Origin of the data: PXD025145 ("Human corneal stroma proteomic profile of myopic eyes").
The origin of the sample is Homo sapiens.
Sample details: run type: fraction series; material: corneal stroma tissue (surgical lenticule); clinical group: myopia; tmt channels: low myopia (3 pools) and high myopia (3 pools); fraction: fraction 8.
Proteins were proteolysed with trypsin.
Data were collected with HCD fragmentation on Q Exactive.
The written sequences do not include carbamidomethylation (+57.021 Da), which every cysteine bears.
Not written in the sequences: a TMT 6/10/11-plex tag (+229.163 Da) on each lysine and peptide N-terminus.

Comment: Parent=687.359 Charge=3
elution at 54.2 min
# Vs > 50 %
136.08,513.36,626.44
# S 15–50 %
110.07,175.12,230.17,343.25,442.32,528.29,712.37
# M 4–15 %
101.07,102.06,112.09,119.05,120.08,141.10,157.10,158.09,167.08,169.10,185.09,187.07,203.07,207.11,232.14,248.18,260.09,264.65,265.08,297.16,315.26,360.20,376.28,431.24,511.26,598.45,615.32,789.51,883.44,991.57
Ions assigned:
y1 +R 175.12
y2 +G 232.14
y3 +Q 360.20
y4 +A 431.24
y5 +P 528.29
y5++ 264.65
y6 +S 615.32
y7 +P 712.37
y9 +GN 883.44
b1 +L 343.25
b2 +V 442.32
b3 +A 513.36
b4 +L 626.44
b5 +Y 789.51
b7 +SD 991.57
y1-NH3 158.09
y5-NH3 511.26
a1 315.26
a4 598.45
int PA-CO 141.10
int PS-CO 157.10
int PS-H2O 167.08
int PA 169.10
int PS 185.09
int GE 187.07
int SD 203.07
int SDG 260.09
int PAQ 297.16
immonium Q 101.07
immonium E 102.06
immonium R-NH3 112.09
immonium Y 136.08
whole tag 230.17
Possible identities:
1) LVALYSDGEGNPSPAQGR | 99%
Calculated monoisotopic mass: 2059.0537 Da | Explained intensity: 87% | Bonds covered: 14 of 17 | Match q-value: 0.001 | Taxon: Homo sapiens | Peptide ends: one end was not made by the enzyme | Order not fixed by the main ion series: S6-D7, G8-E9, G10-N11